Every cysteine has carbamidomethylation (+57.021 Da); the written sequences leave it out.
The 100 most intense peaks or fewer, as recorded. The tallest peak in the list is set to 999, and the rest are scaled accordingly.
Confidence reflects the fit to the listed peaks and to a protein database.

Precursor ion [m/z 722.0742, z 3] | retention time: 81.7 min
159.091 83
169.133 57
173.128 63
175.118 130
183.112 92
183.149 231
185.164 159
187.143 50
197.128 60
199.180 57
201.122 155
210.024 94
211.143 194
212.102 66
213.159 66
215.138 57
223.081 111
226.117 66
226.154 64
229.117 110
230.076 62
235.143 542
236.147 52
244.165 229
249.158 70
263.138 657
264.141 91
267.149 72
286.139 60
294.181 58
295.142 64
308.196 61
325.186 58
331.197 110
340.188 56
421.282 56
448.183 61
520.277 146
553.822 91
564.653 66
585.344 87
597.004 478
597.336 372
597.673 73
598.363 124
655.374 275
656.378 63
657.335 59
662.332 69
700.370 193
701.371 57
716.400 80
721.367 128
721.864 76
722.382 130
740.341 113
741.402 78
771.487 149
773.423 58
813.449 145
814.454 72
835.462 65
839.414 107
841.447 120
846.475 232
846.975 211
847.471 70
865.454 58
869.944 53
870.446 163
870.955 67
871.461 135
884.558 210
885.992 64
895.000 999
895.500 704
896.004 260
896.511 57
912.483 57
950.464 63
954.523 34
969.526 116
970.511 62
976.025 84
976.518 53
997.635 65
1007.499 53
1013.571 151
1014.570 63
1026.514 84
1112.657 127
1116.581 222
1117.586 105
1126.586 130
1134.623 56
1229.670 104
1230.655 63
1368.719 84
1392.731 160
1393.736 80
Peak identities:
895.000 y17++
895.500 y17++ M+1
263.138 b2
235.143 a2
597.004 y17+++
597.336 y17+++ M+1
655.374 y7
896.004 y17++ M+2
846.475 y16++
244.165 y2
846.975 y16++ M+1
1126.586 y11
841.447 y8
331.197 y3
264.141 b2 M+1
1368.719 y13
159.091 immonium W
716.400 precursor-NH3+++
741.402 y14++
597.673 y17+++ M+2
847.471 y16++ M+2
212.102 internal GPG
226.154 y2-H2O
885.992 y17-H2O++
656.378 y7 M+1
308.196 internal IPP
286.139 internal GDL
325.186 internal GPGL
896.511 y17++ M+3
421.282 internal IPPI
236.147 a2 M+1
Best candidate: VYIPPIINKGDLWGPGLSPK
Certainty: 99%
Lower-ranked matches: none in contention
Precursor mass error: -3.9 ppm | Matched intensity: 49% | Organism: Homo sapiens | Precursor neutral mass: 2163.201 Da | Order not fixed by the main ion series: V1-Y2, P5-I6, N8-K9, G10-L12, G14-L17, P19-K20

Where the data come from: The origin of the sample is Homo sapiens. Recorded for this sample: material: lung tissue; clinical group: lung adenocarcinoma tumor; method: nanoLC-MS/MS, Q Exactive Plus, data-dependent, label-free. Peptides were generated by digestion with trypsin. The fragments were produced by HCD.